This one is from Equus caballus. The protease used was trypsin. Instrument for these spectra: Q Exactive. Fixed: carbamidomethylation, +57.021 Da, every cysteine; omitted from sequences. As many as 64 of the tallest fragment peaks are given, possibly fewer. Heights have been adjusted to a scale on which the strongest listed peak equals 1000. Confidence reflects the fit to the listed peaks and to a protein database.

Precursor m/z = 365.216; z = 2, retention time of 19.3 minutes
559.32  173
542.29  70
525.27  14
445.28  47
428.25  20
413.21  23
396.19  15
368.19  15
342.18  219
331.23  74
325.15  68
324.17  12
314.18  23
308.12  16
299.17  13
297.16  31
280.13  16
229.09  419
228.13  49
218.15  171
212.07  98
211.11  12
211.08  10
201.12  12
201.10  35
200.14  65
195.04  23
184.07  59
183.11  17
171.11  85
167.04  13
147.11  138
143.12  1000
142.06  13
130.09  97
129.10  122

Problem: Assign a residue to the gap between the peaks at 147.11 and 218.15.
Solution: A difference of 71.04 is observed; it matches alanine (A), residue mass 71.04.

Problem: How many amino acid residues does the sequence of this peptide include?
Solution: 7 amino acid residues.

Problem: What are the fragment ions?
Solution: 143.12 = a2 | 229.09 = internal NN | 342.18 = internal LNN | 559.32 = y5 | 218.15 = y2 | 147.11 = y1 | 129.10 = y1-H2O | 130.09 = y1-NH3 | 171.11 = b2 | 331.23 = y3 | 542.29 = y5-NH3 | 200.14 = y2-H2O | 228.13 = internal LN | 445.28 = y4 | 201.10 = internal NN-CO | 413.21 = internal NNLA | 428.25 = y4-NH3 | 299.17 = internal NLA | 201.12 = y2-NH3

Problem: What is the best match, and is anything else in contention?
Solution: GLNNLAK
Confidence: 0.99

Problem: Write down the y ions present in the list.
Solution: y1, y2, y3, y4 and y5.